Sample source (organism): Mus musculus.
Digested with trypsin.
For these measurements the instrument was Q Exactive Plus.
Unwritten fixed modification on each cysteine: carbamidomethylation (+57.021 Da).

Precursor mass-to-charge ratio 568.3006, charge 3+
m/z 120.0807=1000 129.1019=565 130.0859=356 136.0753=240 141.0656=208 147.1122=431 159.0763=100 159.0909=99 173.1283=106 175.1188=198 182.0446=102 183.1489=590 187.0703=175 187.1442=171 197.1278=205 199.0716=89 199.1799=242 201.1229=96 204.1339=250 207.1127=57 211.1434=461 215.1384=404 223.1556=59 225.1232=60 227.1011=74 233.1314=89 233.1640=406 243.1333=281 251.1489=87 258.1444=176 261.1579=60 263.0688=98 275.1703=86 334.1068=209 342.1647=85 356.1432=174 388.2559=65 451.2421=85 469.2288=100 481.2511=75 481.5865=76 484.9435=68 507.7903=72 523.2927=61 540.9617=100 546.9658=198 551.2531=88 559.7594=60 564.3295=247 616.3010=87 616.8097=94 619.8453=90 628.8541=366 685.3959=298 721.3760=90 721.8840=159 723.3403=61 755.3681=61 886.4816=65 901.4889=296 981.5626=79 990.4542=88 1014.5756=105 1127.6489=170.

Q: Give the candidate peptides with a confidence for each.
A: ADM[+15.9949]IELLGPRPFAEK
Match confidence: firm, 99%

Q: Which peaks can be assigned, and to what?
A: [(120.0807, "immonium F"), (129.1019, "y1-H2O"), (130.0859, "y1-NH3"), (147.1122, "y1"), (159.0763, "a2"), (187.0703, "b2"), (258.1444, "y2-H2O"), (334.1068, "b3"), (451.2421, "y8^2+"), (507.7903, "y9^2+"), (546.9658, "prec-CH4SO^3+"), (564.3295, "y10^2+"), (619.8453, "y11-H2O^2+"), (628.8541, "y11^2+"), (685.3959, "y12^2+"), (901.4889, "y8"), (1014.5756, "y9"), (1127.6489, "y10")]

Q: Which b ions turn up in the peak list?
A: b2 and b3.

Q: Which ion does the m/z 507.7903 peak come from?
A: Ion: y9^2+. m/z: 507.7903. Corresponds to the last 9 residues (LGPRPFAEK), charge 2+.

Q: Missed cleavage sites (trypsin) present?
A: No missed cleavages.